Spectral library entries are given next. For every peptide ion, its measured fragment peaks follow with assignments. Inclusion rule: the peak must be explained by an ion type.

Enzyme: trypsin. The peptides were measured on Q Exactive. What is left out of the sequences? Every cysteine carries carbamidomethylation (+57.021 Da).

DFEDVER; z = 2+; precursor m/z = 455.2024
112.087, 3 [immonium R-NH3]; 120.081, 63 [immonium F]; 158.093, 5 [y1-NH3]
175.120, 36 [y1]; 187.108, 4 [internal DV-CO]; 201.124, 2 [internal VE-CO]
215.103, 3 [internal DV]; 229.119, 3 [internal VE]; 235.108, 100 [a2]
263.104, 5 [b2]; 286.153, 1 [y2-H2O]; 287.136, 8 [y2-NH3]
304.163, 7 [y2]; 326.136, 2 [internal EDV-H2O]; 344.147, 2 [internal EDV]
386.207, 2 [y3-NH3]; 403.231, 34 [y3]; 501.231, 3 [y4-NH3]
518.257, 29 [y4]; 629.292, 11 [y5-H2O]; 647.300, 45 [y5]
Assignment confidence: confident